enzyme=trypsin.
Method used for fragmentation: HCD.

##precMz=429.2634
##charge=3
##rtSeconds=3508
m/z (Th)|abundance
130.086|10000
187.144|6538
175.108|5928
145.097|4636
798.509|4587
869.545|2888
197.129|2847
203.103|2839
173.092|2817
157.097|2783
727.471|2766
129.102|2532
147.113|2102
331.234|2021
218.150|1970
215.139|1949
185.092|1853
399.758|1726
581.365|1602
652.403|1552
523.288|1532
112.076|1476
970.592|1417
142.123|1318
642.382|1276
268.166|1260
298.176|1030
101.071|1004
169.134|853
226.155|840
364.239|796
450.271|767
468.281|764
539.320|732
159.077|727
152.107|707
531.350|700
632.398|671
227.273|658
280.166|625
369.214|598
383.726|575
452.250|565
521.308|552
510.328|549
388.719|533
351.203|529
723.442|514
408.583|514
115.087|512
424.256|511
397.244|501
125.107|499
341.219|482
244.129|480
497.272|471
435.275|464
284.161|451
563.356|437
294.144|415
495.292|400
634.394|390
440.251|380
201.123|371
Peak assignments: 129.102 = y1-H2O | 130.086 = y1-NH3 | 147.113 = y1 | 169.134 = int LT[Dehydrated]-CO | 175.108 = a2 | 185.092 = b2-H2O | 187.144 = int TL-CO | 197.129 = int LT[Dehydrated] | 201.123 = y2-NH3 | 203.103 = b2 | 215.139 = int TL | 218.150 = y2 | 268.166 = int LT[Dehydrated]A | 298.176 = b3-H2O | 331.234 = y3 | 364.239 = y7-H2O^2+ | 369.214 = int TLT[Dehydrated]A | 399.758 = y8-H2O^2+ | 435.275 = y9-H2O^2+ | 452.250 = b5-H2O | 523.288 = b6-H2O | 531.350 = y5 | 632.398 = y6 | 727.471 = y7-H2O | 798.509 = y8-H2O | 869.545 = y9-H2O | 970.592 = y10
Possible peptides:
  TTLT[Dehydrated]AAITTVLAK [25%]
  TTLTAAIT[Dehydrated]TVLAK [25%]
These differ only in where the modification sits.
Observed mass: 1284.768 Da